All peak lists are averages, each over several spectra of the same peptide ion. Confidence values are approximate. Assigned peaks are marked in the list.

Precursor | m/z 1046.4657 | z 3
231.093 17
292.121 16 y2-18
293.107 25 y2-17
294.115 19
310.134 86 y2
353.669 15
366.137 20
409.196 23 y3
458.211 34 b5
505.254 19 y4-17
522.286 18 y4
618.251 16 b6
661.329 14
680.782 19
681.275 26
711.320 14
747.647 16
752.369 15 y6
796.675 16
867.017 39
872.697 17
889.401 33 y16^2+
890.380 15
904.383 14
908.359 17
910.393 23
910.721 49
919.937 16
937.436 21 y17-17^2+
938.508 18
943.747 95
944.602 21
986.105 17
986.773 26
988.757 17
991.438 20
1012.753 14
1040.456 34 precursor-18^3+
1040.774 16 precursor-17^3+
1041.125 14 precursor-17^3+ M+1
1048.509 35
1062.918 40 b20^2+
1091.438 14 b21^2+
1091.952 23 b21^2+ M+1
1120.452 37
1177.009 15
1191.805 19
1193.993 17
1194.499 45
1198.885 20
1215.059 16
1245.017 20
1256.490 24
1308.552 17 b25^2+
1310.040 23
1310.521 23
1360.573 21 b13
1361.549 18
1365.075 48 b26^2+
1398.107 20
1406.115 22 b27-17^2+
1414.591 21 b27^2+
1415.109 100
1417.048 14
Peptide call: GASLEC(cam)QDEEGAIPLHDAC(cam)AGGFTELVQY
Estimated confidence: 90%
Mods: carbamidomethylation on C6 and carbamidomethylation on C19 | Intensity explained: 36% | Bonds covered: 9 of 28 | Order not shown by the fragments: G1-E5, Q7-I13, P14-A20, G22-F23, T24-E25, Q28-Y29

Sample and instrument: Biological source: Zea mays. The fragments were produced by CID.